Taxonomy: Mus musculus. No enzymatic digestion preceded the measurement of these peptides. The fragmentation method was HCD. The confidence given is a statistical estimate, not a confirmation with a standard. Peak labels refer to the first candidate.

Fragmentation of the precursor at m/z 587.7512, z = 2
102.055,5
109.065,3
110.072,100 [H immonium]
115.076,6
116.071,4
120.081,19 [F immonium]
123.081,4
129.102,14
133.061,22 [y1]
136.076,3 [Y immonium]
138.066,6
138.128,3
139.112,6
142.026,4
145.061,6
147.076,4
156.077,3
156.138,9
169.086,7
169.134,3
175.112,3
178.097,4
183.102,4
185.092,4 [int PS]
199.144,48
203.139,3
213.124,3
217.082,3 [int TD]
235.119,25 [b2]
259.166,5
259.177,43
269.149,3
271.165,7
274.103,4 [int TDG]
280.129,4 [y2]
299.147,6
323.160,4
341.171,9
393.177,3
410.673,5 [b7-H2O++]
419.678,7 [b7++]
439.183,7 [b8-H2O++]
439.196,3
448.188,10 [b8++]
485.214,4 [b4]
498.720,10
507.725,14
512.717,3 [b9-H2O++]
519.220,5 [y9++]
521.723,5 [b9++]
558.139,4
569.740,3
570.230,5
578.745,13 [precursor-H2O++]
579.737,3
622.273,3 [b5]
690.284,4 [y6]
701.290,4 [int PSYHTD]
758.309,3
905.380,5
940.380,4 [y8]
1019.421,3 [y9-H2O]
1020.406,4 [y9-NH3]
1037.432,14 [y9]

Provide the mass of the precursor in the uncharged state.
Multiplying (m/z − 1.00728) by 2 gives a neutral mass of 1173.488 Da.

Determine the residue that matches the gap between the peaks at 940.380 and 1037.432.
The gap comes to 97.052. The residue that fits is proline (P), residue mass 97.053.

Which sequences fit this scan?
  HPSYHTDGFN [99%]